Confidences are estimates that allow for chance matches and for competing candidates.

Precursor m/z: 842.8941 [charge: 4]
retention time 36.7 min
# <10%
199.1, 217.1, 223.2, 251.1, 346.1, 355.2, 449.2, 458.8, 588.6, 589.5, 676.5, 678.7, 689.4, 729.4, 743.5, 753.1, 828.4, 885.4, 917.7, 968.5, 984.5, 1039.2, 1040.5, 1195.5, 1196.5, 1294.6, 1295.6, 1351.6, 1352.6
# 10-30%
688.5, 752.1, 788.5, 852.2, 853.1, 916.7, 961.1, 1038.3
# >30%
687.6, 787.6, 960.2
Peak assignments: 588.6 (y11(2+)), 687.6 (y13(2+)), 752.1 (y14(2+)), 787.6 (y15(2+)), 852.2 (y16(2+)), 916.7 (y17(2+)), 960.2 (y18(2+)), 1040.5 (y29(3+)), 251.1 (b2), 1195.5 (b10), 1294.6 (b11), 1351.6 (b12), 676.5 (b12(2+)), 449.2 (b4-H2O), 223.2 (a2), 1038.3 (y20(2+) or b19-H2O(2+)), 1196.5 (b10 13C), 1295.6 (b11 13C), 1352.6 (b12 13C)
Top candidate: SYSEPEKMNEVGVSEEAEPTPCGPPRPAQPR
Posterior probability: 90%
Bond coverage: 11 of 30
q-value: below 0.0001
Protein match: Protein Shroom3 (Shroom3, Q9QXN0)
Stretches of unproven order: S1-Y2, S3-E10, P19-T20, P21-R31

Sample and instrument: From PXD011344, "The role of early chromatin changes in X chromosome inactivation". Sample source (organism): Mus musculus. Conditions of this sample: strain: TX1072 female embryonic stem cell line or derived clone; material: embryonic stem cell nuclear extract; extract: anti-FLAG immunoprecipitation, on-bead digest. Protease for the digest: trypsin. Acquisition details: instrument Orbitrap Fusion, fragmentation HCD. Fragment masses are of low resolution, good to about 0.5 m/z.